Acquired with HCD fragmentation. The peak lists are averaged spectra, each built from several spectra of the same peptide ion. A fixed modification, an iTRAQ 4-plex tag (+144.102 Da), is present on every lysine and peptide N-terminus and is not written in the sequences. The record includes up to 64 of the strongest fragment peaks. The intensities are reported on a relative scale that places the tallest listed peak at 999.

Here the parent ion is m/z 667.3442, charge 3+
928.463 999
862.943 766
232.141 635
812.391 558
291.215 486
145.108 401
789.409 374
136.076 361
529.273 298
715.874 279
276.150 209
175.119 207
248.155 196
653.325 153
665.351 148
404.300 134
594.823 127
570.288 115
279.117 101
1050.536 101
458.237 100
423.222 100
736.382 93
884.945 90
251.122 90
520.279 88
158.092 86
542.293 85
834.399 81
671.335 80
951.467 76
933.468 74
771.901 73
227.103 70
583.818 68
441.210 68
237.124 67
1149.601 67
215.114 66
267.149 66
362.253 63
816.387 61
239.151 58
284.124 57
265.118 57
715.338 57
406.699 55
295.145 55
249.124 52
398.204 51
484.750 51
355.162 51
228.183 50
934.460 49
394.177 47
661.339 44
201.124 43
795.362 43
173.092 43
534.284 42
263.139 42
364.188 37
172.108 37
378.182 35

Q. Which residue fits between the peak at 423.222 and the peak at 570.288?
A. Here the gap is 147.066, a match for phenylalanine (F) with its residue mass of 147.068.

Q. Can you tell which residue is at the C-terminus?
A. Arginine, R.

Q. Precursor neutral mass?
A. It is 1999.011 Da, since (m/z − 1.00728) × 3 gives that value.

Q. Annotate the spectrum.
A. y1 +R at 175.119; y2 +G at 232.141; y4 +PE at 458.237; y5 +A at 529.273; y7 +GE at 715.338; y8 +P at 812.391; y8++ at 406.699; y9++ +R at 484.750; y10++ +V at 534.284; y11++ +V at 583.818; y12++ +Y at 665.351; y13++ +T at 715.874; y14++ +F at 789.409; y15++ +F at 862.943; b1 +M at 276.150; b2 +F at 423.222; b3 +F at 570.288; b4 +T at 671.335; b5 +Y at 834.399; b6 +V at 933.468; b8++ +VR at 594.823; b11++ +PGE at 736.382; b12++ +A at 771.901; b14++ +PE at 884.945; y1-NH3 at 158.092; y2-NH3 at 215.114; y4-NH3 at 441.210; y8-NH3 at 795.362; y9-NH3 at 951.467; y10-NH3 at 1050.536; y11-NH3 at 1149.601; b4-H2O at 653.325; b5-H2O at 816.387; a1 at 248.155; a3 at 542.293; prec-H2O+++ at 661.339; int PE at 227.103; int TY-CO at 237.124; int FT at 249.124; int YV at 263.139; int TY at 265.118; int FF-CO at 267.149; int PGE at 284.124; int FF at 295.145; int PGEA at 355.162; int TYV at 364.188; immonium Y at 136.076; tag ion at 145.108; b6 iso1 at 934.460

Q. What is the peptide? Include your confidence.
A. {"MFFTYVVRPGEAPEGR": "99%"}

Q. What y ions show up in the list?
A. y1, y2, y4, y5, y7, y8, y9, y10, y11, y12, y13, y14 and y15.

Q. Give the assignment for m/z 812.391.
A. Ion: y8. m/z: 812.391. Corresponds to the last 8 residues (PGEAPEGR), charge 1+.

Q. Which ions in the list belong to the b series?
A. b1, b2, b3, b4, b5, b6, b8, b11, b12 and b14.